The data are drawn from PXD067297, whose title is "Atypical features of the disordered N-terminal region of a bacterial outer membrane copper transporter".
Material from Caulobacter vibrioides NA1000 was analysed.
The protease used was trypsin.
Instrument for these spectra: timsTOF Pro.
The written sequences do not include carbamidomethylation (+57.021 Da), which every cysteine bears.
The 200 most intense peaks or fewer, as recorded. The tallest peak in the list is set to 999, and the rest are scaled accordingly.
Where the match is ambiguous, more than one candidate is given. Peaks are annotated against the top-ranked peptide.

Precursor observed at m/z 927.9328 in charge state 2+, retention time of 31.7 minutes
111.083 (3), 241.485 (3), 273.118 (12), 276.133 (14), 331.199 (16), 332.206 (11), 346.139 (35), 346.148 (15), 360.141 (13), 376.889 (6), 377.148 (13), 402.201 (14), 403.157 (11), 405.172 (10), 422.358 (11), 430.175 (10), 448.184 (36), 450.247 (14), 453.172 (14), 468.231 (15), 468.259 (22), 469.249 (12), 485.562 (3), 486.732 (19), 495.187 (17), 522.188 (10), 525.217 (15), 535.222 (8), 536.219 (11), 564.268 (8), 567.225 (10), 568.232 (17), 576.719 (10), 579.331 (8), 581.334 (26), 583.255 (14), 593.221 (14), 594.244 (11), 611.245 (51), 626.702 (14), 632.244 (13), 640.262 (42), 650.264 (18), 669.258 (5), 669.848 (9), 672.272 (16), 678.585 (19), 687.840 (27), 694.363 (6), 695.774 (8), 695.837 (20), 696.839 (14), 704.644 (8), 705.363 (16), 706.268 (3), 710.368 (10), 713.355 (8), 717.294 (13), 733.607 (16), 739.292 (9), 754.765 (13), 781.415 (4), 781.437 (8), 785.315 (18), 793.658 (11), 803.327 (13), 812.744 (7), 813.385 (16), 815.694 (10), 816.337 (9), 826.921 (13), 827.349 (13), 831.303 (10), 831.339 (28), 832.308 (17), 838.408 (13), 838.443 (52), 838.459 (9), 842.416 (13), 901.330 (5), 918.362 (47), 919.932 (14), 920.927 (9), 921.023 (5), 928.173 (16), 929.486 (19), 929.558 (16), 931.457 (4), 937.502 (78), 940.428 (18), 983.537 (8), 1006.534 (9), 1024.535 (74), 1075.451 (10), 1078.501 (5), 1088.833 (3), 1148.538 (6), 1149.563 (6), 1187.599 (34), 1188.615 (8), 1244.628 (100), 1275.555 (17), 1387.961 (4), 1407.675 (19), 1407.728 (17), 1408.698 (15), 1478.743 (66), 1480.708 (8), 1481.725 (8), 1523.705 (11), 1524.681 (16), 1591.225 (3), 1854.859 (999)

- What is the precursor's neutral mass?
  Take the m/z, subtract 1.00728, multiply what remains by 2, and you get 1853.851 Da.

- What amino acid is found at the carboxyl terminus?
  Lysine, written K.

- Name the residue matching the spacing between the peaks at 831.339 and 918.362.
  The observed gap, 87.023, agrees with the residue mass of serine (S), 87.032.

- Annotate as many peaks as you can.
  331.20 y3 +PSK, 468.26 y4 +H, 581.33 y5 +L, 781.42 y7 +AQ(deam), 838.44 y8 +G, 937.50 y9 +V, 469.25 y9 2+, 1024.54 y10 +S, 1187.60 y11 +Y, 1244.63 y12 +G, 1407.68 y13 +Y, 1478.74 y14 +A, 377.15 b4, 448.18 b5 +A, 611.25 b6 +Y, 831.34 b8 +GY, 918.36 b9 +S, 1524.68 b15, 450.25 y4-H2O, 1006.53 y10-H2O, 695.84 y13-NH3 2+, 430.18 b5-H2O, 650.26 b7-H2O, 583.26 a6, 1854.86 prec, 276.13 int. GFA

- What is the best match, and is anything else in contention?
  GDGFAYGYSVGAQ(deam)LHPSK [0.95]

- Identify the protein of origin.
  Long-chain fatty acid transport protein (CCNA_02179, A0A0H3CA13), residues 213 to 230.

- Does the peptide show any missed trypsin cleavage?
  There are none.

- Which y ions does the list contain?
  y3, y4, y5, y7, y8, y9, y10, y11, y12, y13 and y14.

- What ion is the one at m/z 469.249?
  Assignment for m/z 469.249: y9 2+, i.e. the last 9 residues (VGAQLHPSK), charge 2+.